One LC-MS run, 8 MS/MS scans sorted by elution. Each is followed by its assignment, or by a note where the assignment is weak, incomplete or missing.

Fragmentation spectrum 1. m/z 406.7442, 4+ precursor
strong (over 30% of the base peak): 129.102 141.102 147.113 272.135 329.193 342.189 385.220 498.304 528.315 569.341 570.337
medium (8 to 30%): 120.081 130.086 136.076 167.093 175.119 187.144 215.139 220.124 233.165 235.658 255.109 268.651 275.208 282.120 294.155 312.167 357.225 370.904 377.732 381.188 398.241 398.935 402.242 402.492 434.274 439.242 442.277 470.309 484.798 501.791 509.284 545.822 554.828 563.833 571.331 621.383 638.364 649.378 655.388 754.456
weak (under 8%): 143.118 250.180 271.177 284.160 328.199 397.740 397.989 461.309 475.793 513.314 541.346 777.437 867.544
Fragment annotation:
ion	m/z
y_1 +K	147.113
y_2 +K	275.208
y_4 +SV	461.309
y_5 +H[Carbamidomethyl]	655.388
y_5 2+	328.199
y_6 +V	754.456
y_6 2+	377.732
y_7 +L	867.544
y_7 2+	434.274
y_8 2+ +T	484.798
y_9 2+ +S	528.315
y_10 2+ +A	563.833
b_2 +DR	272.135
b_3 +L	385.220
b_4 +L	498.304
b_5 +A	569.341
y_1-H2O	129.102
y_1-NH3	130.086
y_8-H2O 2+	475.793
y_10-H2O 2+	554.828
b_2-NH3	255.109
b_6-H2O	638.364
a_3	357.225
a_4	470.309
a_5	541.346
parent-H2O 4+	402.242
int TL-CO	187.144
int TL	215.139
int H[Carbamidomethyl]S	282.120
int VH[Carbamidomethyl]	294.155
int VH[Carbamidomethyl]S	381.188
int H[Carbamidomethyl]SVK	509.284
parent-H2O 4+ 13C	402.492
ID: DRLLASTLVH[Carbamidomethyl]SVKK (prob. 0.90)
Modified residues: carbamidomethylation on H10 | Intensity explained: 60% | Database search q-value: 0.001 | Measured neutral mass: 1622.948 Da

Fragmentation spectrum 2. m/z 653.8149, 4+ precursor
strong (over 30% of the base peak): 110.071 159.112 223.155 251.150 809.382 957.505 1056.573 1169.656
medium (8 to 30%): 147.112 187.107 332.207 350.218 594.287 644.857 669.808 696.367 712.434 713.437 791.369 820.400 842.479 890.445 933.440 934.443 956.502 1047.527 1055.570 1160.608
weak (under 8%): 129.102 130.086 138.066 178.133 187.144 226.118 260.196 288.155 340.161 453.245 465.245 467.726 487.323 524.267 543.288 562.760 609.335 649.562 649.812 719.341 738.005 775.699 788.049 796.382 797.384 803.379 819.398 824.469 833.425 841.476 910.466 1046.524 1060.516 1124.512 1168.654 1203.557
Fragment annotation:
ion	m/z
y_5	609.335
y_6 +S	696.367
y_7 +H	833.425
y_8 +G	890.445
y_10 +SM[Oxidation]	1124.512
y_10 2+	562.760
y_12 2+ +DV	669.808
y_13 2+ +V	719.341
y_15 2+ +GS	791.369
y_21 3+	738.005
y_22 3+ +I	775.699
y_23 3+ +T	809.382
b_2 +SV	187.107
b_3 +T	288.155
y_10-CH4SO	1060.516
a_2	159.112
parent-NH3 4+	649.562
immonium H	110.071
parent-NH3 4+ 13C	649.812
ID: SVTIGRN[Deamidated]SSQGSVDVSM[Oxidation]GHSSFISR (prob. 0.65); SVTIGRNSSQ[Deamidated]GSVDVSM[Oxidation]GHSSFISR (prob. 0.20)
The fragments leave the site open.
Measured neutral mass: 2611.230 Da

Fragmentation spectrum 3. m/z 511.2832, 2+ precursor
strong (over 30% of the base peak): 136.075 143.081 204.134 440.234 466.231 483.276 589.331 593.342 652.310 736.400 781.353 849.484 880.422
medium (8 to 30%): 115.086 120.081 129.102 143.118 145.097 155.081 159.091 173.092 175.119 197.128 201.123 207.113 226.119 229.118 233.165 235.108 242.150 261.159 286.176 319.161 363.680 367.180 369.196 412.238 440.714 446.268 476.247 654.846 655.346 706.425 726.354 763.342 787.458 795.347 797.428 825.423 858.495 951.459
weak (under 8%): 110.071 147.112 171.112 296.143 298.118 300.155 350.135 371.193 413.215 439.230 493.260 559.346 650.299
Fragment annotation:
ion	m/z
y_1 +K	147.112
y_4 +LLE[Carbamidomethyl]	559.346
y_6 +DL	787.458
y_7 +A	858.495
b_2 +YA	235.108
b_3 +D	350.135
y_1-H2O	129.102
a_2	207.113
immonium Y	136.075
ID: YADLLLE[Carbamidomethyl]K (prob. 0.40); TALFLATER (prob. 0.20)
Another sequence also explains some of the peaks.
Measured neutral mass: 1020.552 Da

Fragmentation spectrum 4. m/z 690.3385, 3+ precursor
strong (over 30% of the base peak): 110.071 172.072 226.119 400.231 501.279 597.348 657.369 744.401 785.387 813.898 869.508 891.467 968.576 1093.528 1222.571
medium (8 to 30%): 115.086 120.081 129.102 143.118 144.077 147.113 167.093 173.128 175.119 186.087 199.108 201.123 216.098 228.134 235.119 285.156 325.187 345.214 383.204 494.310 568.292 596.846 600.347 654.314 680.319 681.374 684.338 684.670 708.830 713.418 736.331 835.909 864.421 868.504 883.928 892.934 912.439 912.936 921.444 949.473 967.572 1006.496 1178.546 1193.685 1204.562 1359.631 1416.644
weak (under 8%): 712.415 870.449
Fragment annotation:
ion	m/z
y_1 +R	175.119
y_3 +PQ	400.231
y_4 +T	501.279
y_5 +V	600.347
y_6 +G	657.369
y_7 +S	744.401
y_8 +F	891.467
y_9 +D	1006.496
y_10 +S	1093.528
y_11 +E	1222.571
y_12 +H	1359.631
y_12 2+	680.319
y_14 2+ +PL	785.387
y_15 2+ +T	835.909
y_16 2+ +N	892.934
y_17 2+ +L	949.473
b_2 +[Carbamidomethyl]-GG	172.072
b_3 +L	285.156
b_11	1178.546
b_17 2+	883.928
y_3-NH3	383.204
y_11-H2O	1204.562
a_2	144.077
parent-H2O 3+	684.338
parent-NH3 3+	684.670
int VT-CO	173.128
int TP	199.108
int VT	201.123
int NT	216.098
int PQ	226.119
int LN	228.134
immonium H	110.071
immonium F	120.081
ID: [Carbamidomethyl]-GGLNTPLHESDFSGVTPQR (prob. 0.65)
Measured neutral mass: 2067.994 Da

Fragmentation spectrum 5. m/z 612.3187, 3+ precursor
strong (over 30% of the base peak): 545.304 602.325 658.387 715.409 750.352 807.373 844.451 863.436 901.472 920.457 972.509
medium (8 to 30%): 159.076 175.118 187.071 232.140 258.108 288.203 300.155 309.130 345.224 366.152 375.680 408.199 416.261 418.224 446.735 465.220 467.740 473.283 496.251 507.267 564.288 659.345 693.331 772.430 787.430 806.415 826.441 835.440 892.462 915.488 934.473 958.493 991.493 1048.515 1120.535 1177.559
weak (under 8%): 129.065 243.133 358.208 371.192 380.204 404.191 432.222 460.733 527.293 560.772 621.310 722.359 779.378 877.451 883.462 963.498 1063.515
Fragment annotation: no ion series assigned
ID: no peptide assigned
Measured neutral mass: 1833.934 Da

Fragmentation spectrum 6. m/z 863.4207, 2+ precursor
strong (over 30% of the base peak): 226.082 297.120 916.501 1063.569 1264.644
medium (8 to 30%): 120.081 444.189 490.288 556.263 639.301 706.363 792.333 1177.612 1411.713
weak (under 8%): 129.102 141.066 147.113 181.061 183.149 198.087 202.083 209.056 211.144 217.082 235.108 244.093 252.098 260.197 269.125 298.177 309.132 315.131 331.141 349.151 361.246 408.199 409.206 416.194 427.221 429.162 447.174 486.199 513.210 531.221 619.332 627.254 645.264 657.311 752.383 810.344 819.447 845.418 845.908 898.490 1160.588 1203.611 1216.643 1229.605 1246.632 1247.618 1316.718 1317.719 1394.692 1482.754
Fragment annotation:
ion	m/z
y_1 +K	147.113
y_2 +I	260.197
y_3 +T	361.246
y_4 +E	490.288
y_5 +E	619.332
y_6 +S	706.363
y_7 +I	819.447
y_8 +P	916.501
y_9 +F	1063.569
y_10 +N	1177.612
y_11 +S	1264.644
y_12 +F	1411.713
y_13 +A	1482.754
b_2 +E[Carbamidomethyl]G	244.093
b_3 +A	315.131
b_7	810.344
y_1-H2O	129.102
y_8-H2O	898.490
y_10-NH3	1160.588
y_11-H2O	1246.632
y_11-NH3	1247.618
y_12-NH3	1394.692
b_2-H2O	226.082
b_3-H2O	297.120
b_4-H2O	444.189
b_5-H2O	531.221
b_6-H2O	645.264
b_7-H2O	792.333
int PI-CO	183.149
int SN	202.083
int PI	211.144
int SE	217.082
int FS	235.108
int PIS	298.177
int FSN-H2O	331.141
int FSN	349.151
int PISE	427.221
int SEET	447.174
int PISEE	556.263
int PISEET	657.311
immonium F	120.081
ID: E[Carbamidomethyl]GAFSNFPISEETIK (prob. 0.70)
Measured neutral mass: 1724.827 Da

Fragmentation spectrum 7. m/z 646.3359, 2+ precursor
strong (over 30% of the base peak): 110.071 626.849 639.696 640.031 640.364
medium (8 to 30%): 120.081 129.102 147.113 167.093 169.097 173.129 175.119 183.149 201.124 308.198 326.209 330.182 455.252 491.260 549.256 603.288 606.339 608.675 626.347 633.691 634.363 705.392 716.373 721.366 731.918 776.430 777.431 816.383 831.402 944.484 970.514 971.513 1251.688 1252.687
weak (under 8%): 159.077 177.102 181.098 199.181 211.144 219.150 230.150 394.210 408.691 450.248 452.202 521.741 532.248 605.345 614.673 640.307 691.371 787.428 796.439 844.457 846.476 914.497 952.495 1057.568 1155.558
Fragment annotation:
ion	m/z
y_1 +R	175.119
y_4 +GNE[Carbamidomethyl]	532.248
y_5 +A	603.288
y_6 +L	716.373
y_7 +D	831.402
y_8 +I	944.484
y_9 +L	1057.568
b_3-H2O	330.182
immonium F	120.081
ID: FSLIDLAGNE[Carbamidomethyl]R (prob. 0.40)
Measured neutral mass: 1290.657 Da

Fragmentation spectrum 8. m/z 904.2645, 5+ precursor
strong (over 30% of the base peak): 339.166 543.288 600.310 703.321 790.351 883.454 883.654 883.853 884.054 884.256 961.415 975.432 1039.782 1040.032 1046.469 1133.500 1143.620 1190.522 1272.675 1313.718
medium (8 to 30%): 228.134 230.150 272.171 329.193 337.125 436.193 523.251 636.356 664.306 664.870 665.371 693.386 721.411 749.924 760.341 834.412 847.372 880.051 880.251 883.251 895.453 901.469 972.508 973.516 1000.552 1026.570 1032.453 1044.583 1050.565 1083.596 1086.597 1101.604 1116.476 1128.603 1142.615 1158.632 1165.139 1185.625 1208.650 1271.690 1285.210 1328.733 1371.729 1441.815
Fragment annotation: no ion series assigned
ID: no peptide assigned
Measured neutral mass: 4516.286 Da

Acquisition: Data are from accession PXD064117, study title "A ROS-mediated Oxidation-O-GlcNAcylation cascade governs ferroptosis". Species sampled: Homo sapiens. Conditions of this sample: material: immunoprecipitated FOXK2 protein; extract: FOXK2 immunoprecipitation, S-Trap digest. Peptides were generated by digestion with trypsin. MS/MS on Orbitrap Fusion Lumos, fragmentation by HCD.